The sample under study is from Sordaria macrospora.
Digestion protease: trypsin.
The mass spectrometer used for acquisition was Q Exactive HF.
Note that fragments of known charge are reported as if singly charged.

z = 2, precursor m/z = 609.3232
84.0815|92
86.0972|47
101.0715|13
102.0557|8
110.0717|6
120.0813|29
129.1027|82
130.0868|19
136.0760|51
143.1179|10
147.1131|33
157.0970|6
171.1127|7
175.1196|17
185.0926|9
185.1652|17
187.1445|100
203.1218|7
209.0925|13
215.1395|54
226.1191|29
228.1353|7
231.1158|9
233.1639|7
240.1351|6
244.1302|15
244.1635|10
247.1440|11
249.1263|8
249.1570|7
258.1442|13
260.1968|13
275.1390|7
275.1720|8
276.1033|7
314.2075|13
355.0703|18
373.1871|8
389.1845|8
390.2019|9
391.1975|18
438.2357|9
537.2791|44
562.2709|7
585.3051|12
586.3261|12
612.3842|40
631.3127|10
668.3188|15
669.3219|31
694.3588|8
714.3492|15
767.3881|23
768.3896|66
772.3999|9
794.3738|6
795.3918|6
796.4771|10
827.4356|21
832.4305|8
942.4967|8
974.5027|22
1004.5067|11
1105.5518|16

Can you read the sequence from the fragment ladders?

The precursor m/z of 609.3232 at charge 2+ translates to a neutral mass of 1216.632 Da.

y ladder (C-terminus first), start = water + proton (19.018):
y1 147.1131: +128.0953 = K
y2 275.1720: +128.0589 = Q
y3 438.2357: +163.0637 = Y
y4 585.3051: +147.0694 = F
y5 714.3492: +129.0441 = E
y6 827.4356: +113.0864 = L/I
y7 974.5027: +147.0671 = F
Interval from the last y ion to the full peptide (MH+): 243.14 = a gap that fits D + K, or R + S (order open)

b series, read from the N-terminus, starting from a proton (1.007):
b2 244.1302: +243.1229 = a gap that fits D + K, or R + S (order open)
b3 391.1975: +147.0673 = F

Partial sequence: [243.1229 Da]FLEFYQK. L stands for leucine or isoleucine, which have the same mass.

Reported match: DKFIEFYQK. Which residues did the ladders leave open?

DK accounts for the 243.1229 gap (calc. 243.122).
Total: 1216.613 Da calculated, 1216.632 Da from the precursor.

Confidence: fairly confident
Peak assignments:
imm(K-NH3) 84.0815
imm(L/I) 86.0972
imm(Q) 101.0715
imm(E) 102.0557
imm(F) 120.0813
y1-H2O 129.1027
y1-NH3 130.0868
imm(Y) 136.0760
y1 147.1131
b2-H2O 226.1191
b2 244.1302
y2-NH3 258.1442
y2 275.1720
b3-H2O 373.1871
internal FIE 390.2019
b3 391.1975
y3 438.2357
y4 585.3051
y5 714.3492
y6 827.4356
y7 974.5027